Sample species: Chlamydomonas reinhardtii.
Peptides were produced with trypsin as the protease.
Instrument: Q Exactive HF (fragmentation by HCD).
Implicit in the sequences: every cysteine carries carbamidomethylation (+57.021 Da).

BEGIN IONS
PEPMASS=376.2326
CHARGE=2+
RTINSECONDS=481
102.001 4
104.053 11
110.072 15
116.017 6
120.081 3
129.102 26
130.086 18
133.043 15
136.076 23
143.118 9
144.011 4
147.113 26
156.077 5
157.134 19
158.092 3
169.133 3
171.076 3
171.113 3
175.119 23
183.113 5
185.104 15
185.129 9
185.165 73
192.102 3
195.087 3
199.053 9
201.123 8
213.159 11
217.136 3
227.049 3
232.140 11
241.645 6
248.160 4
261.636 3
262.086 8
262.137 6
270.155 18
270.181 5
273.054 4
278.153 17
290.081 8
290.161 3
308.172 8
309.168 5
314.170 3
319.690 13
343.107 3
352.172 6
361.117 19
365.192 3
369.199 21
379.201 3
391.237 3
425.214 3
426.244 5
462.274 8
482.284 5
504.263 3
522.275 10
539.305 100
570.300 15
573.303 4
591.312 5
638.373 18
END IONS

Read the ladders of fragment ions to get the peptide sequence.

From precursor m/z 376.2326 and charge 2+, the neutral mass comes to 750.451 Da.

y series, C-terminal residue first, counted from water plus a proton (19.018):
y1 175.119: +156.101 = R
y2 232.140: +57.021 = G
y3 369.199: +137.059 = H
y4 482.284: +113.085 = L/I
y5 539.305: +57.021 = G
y6 638.373: +99.068 = V
From: last y ion; to: whole peptide (MH+); difference: 113.08 = L/I

b series, read from the N-terminus, starting from a proton (1.007):
b2 213.159: +212.152 = a gap that fits L/I + V (order open)
b3 270.181: +57.022 = G

Result: LVGLHGR, 750.450 Da (calculated). Caveat: nothing in these steps tells L from I.

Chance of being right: 0.99
Identified fragments:
| m/z | ion |
|---|---|
| 175.119 | y1 |
| 232.140 | y2 |
| 369.199 | y3 |
| 482.284 | y4 |
| 241.645 | y4++ |
| 539.305 | y5 |
| 270.155 | y5++ |
| 638.373 | y6 |
| 319.690 | y6++ |
| 213.159 | b2 |
| 270.181 | b3 |
| 158.092 | y1-NH3 |
| 352.172 | y3-NH3 |
| 522.275 | y5-NH3 |
| 185.165 | a2 |
| 143.118 | internal GL-CO |
| 171.113 | internal GL |
| 195.087 | internal HG |
| 308.172 | internal GLH |
| 365.192 | internal GLHG |
| 110.072 | immonium H |